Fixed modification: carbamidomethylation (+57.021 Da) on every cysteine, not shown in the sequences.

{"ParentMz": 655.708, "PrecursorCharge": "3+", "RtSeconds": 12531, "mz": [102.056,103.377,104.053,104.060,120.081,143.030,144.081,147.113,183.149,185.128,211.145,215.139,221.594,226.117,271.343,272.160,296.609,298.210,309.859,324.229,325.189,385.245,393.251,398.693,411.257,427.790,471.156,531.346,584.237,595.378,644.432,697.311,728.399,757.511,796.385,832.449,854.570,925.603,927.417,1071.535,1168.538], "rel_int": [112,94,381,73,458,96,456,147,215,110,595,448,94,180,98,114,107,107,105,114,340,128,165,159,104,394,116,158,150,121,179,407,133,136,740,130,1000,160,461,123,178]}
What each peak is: {"147.113": "y1+ +K", "531.346": "y5+", "644.432": "y6+ +I", "757.511": "y7+ +L", "854.570": "y8+ +P", "427.790": "y8++", "925.603": "y9+ +A", "697.311": "b6+", "796.385": "b7+ +V", "927.417": "b8+ +M", "183.149": "int PL-CO", "185.128": "int LA", "211.145": "int PL", "226.117": "int PQ", "272.160": "int SIA", "298.210": "int IAL", "324.229": "int PLI", "325.189": "int PQV", "385.245": "int ISIA", "411.257": "int PLIS", "595.378": "int PLISIA", "104.053": "Imm-M"}
Candidates, best first:
1. IN(+0.98)QDPQVMLAPLISIALK - 65%
2. INQDPQ(+0.98)VMLAPLISIALK - 15%
3. INQ(+0.98)DPQVMLAPLISIALK - 15%
Positional isomers that this scan does not fully resolve.
Taxon: Homo sapiens

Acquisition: This sample is of Homo sapiens origin. Sample conditions: material: prostate tissue, FFPE radical prostatectomy; extract: whole cell protein extract, FASP digest; method: super-SILAC spike-in, SAX fractionation, Q Exactive. Proteins were cut into peptides with trypsin. Acquired with HCD fragmentation.